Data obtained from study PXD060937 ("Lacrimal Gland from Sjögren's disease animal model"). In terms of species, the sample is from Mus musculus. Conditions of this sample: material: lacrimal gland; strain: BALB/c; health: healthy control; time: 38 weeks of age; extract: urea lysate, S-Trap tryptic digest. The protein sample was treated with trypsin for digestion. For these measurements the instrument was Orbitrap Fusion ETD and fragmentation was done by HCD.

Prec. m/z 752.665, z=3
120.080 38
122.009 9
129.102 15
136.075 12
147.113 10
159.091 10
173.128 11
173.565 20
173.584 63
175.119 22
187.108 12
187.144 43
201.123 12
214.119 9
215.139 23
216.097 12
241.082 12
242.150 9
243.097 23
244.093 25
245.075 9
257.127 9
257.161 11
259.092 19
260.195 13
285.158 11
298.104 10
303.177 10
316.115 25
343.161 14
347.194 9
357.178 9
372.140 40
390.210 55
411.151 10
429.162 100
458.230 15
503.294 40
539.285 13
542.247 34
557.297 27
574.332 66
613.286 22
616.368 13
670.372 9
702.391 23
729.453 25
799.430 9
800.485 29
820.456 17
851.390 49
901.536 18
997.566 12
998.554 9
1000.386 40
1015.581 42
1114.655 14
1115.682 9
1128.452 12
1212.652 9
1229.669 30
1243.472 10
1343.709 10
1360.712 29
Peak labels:
* 175.119 = y1
* 303.177 = y2
* 390.210 = y3
* 503.294 = y4
* 574.332 = y5
* 702.391 = y6
* 851.390 = y7
* 1000.386 = y8
* 1128.452 = y9
* 1243.472 = y10
* 215.139 = b2
* 458.230 = b4
* 557.297 = b5
* 670.372 = b6
* 799.430 = b7
* 539.285 = b5-H2O
* 187.144 = a2
* 343.161 = internal-DQV
* 357.178 = internal-LDQ
Sequence: TLDQVLEDVDQC[Methylthio]C[Methylthio]QALSQR - confident
Theoretical neutral mass: 2254.9691 Da
Share of listed intensity explained: 35%
Source protein: Metaxin-2 (Mtx2, O88441)
Residues whose order the peaks leave open: T1-L2, D3-Q4, D8-V9